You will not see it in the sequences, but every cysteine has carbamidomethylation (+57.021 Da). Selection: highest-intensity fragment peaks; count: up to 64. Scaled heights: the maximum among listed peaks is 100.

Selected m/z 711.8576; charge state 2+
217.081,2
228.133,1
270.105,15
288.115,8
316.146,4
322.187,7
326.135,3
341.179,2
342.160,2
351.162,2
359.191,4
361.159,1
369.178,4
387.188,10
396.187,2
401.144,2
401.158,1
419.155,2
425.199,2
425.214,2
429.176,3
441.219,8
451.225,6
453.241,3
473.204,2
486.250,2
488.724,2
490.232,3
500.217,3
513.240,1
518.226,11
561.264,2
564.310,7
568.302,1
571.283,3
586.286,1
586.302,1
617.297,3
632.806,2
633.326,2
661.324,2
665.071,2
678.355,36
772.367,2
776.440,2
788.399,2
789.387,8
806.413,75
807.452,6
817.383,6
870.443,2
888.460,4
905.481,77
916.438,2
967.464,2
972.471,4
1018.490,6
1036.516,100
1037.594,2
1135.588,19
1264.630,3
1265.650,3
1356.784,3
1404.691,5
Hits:
1) ASEVMVQNLEFR, probability 99%
Mods: none
Chemical formula: C61H99N17O20S
Theoretical neutral mass: 1421.6973 Da
Precursor mass error: +2.4 ppm
Explained intensity: 81%
Measured neutral mass: 1421.701 Da
Residues whose order the peaks leave open: A1-S2, F11-R12
Ions assigned: 217.081 internal SE | 228.133 internal VQ | 270.105 b3-H2O+ | 288.115 b3+ | 322.187 y2+ | 359.191 a4+ | 369.178 b4-H2O+ | 387.188 b4+ | 451.225 y3+ | 453.241 y7++ | 490.232 a5+ | 500.217 b5-H2O+ | 518.226 b5+ | 564.310 y4+ | 568.302 y9++ | 617.297 b6+ | 661.324 y5-NH3+ | 678.355 y5+ | 788.399 y6-H2O+ | 789.387 y6-NH3+ | 806.413 y6+ | 888.460 y7-NH3+ | 905.481 y7+ | 972.471 b9+ | 1036.516 y8+ | 1135.588 y9+ | 1264.630 y10+

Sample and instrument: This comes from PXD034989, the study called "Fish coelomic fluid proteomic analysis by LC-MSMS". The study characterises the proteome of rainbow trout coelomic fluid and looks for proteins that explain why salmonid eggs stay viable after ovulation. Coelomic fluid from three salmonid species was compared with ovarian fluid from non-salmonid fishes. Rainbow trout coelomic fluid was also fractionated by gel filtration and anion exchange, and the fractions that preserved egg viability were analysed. Proteolytic enzyme: trypsin. Instrument used: timsTOF Pro.